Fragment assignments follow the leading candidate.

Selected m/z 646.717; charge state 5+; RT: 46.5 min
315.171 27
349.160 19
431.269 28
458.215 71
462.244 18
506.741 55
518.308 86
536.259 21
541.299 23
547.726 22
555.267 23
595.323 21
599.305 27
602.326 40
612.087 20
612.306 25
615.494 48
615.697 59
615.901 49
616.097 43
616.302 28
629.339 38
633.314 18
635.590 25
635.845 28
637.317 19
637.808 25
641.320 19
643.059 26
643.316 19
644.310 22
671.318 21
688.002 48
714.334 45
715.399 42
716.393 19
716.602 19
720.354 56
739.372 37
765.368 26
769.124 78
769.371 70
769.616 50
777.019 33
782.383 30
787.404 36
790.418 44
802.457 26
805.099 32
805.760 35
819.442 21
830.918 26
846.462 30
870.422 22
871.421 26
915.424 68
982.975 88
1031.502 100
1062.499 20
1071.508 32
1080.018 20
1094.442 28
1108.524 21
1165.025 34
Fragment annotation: 431.27 y4, 518.31 y5, 802.46 y8, 870.42 y15++, 982.98 y17++, 1031.50 y18++, 688.00 y18+++, 1080.02 y19++, 720.35 y19+++, 1108.52 y20++, 739.37 y20+++, 871.42 y24+++, 1071.51 b11, 536.26 b11++, 633.31 b13++, 629.34 y6-NH3, 315.17 y6-NH3++, 643.32 precursor-NH3^5, 349.16 internal PNH, 462.24 internal PNHI, 599.31 internal PNHIH
Match: GVPNHIHMGAGPPPQFNRMEEMGVQSGRAK (confidence 90%)
Elemental formula: C137H217N45O40S3 | Calculated monoisotopic mass: 3228.5492 Da | Explained intensity: 34% | From protein: Protein CASC3 (Casc3, Q8K3W3) | Location: 486-515 | Measured neutral mass: 3228.549 Da

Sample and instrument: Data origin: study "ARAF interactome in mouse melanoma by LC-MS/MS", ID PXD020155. Species: Mus musculus. Sample details: strain: NRAS-mutated mouse melanoma cells; material: cultured melanoma cells; medium: HAM F-12 with 10% fetal bovine serum; extract: anti-ARAF immunoprecipitation, on-bead tryptic digest. Digestion enzyme: trypsin. Spectra were recorded on Q Exactive HF-X using HCD fragmentation.